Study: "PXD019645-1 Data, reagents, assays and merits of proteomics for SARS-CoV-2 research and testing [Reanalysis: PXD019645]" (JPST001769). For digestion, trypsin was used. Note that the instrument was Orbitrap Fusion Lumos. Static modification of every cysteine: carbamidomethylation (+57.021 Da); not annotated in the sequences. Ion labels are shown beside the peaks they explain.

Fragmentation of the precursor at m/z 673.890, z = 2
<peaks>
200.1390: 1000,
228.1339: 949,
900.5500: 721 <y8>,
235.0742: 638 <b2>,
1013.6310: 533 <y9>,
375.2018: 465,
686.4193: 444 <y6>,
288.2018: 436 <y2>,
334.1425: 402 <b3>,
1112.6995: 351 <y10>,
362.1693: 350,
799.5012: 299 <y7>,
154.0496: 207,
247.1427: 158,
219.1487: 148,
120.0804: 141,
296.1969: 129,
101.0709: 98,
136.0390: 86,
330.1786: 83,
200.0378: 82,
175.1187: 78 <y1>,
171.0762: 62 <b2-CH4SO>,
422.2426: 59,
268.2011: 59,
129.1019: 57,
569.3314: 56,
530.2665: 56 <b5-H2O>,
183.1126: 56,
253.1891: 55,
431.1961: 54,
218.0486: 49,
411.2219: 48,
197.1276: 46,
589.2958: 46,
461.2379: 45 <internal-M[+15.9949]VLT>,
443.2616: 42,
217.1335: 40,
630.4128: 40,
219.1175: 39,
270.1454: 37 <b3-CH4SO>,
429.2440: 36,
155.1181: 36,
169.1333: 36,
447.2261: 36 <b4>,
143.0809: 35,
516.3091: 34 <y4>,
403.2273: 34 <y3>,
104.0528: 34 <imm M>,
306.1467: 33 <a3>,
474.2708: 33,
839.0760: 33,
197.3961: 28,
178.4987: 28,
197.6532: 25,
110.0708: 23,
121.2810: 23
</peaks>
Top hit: SM[+15.9949]VLTLGLIDLR
P(correct): 99%
Could also be: none found
Elemental formula: C59H107N15O18S | Bond coverage: 9 of 11 | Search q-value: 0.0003 | Precursor neutral mass: 1345.765 Da